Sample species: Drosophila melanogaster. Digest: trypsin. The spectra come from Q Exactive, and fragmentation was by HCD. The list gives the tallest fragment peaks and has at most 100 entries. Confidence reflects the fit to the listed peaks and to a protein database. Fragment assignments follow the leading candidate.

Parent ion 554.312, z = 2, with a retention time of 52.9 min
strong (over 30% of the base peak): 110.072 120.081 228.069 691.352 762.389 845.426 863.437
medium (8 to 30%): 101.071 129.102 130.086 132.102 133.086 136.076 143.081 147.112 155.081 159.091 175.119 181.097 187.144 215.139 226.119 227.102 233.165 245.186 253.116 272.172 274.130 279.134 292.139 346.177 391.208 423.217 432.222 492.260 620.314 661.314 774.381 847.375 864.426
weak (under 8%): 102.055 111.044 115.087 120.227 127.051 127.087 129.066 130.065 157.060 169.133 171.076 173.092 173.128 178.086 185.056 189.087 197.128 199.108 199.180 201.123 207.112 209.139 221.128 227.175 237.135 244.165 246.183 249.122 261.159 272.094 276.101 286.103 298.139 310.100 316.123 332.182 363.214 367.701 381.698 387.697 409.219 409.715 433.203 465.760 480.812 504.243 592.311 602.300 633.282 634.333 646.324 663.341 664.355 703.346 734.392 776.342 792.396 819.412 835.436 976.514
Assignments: 132.10 (y1 +L); 245.19 (y2 +L); 155.08 (b2 +GP); 292.14 (b3 +H); 391.21 (b4 +V); 492.26 (b5 +T); 620.31 (b7 +GA); 691.35 (b8 +A); 346.18 (b8^2+); 762.39 (b9 +A); 381.70 (b9^2+); 863.44 (b10 +T); 432.22 (b10^2+); 976.51 (b11 +L); 227.18 (y2-H2O); 274.13 (b3-H2O); 602.30 (b7-H2O); 845.43 (b10-H2O); 423.22 (b10-H2O^2+); 127.09 (a2); 363.21 (a4); 734.39 (a9); 835.44 (a10); 110.07 (imm H)
Top hit: GPHVTGAAATLL - 99%
Matched intensity: 37% | Precursor neutral mass: 1106.609 Da